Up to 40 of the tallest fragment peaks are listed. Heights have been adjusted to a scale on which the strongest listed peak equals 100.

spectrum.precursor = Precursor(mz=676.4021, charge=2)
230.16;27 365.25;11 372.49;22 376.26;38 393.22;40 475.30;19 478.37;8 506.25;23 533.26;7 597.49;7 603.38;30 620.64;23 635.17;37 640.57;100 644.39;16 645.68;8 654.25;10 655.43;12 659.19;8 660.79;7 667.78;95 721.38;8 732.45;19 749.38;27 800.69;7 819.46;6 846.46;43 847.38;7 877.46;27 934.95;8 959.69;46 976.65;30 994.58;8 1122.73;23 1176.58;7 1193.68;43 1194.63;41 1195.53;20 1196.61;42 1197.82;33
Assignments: 376.26 y1 | 475.30 y2 | 603.38 y3 | 732.45 y4 | 846.46 y5 | 959.69 y6 | 393.22 b1 | 506.25 b2 | 749.38 b4 | 877.46 b5 | 976.65 b6 | 365.25 a1 | 478.37 a2 | 721.38 a4 | 667.78 precursor-H2O^2 | 847.38 y5 M+1
Call: [TMT6plex]-YLNEQVK[TMT6plex]
Confidence: 99%
Also possible: none found
Chemical formula: C56[13C]8H104N12[15N]2O17 | Monoisotopic mass: 1350.7913 Da | Precursor error: -1.2 ppm | Matched intensity: 47% | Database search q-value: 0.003 | Specificity: one end was not made by the enzyme | Order not fixed by the main ion series: none

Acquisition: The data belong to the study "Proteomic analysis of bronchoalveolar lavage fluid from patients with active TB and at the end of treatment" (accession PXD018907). The origin of the sample is Homo sapiens. The sample: material: bronchoalveolar lavage fluid supernatant; mixed groups: active TB pretreatment and end of treatment in one TMT set; extract: albumin and IgG depleted, C18 StageTip fractionated peptides; fraction: fraction 3. Digestion protease: trypsin. The mass spectrometer used was Orbitrap Fusion Lumos, with CID as the fragmentation method. The fragment scans are low resolution (about ±0.5 m/z).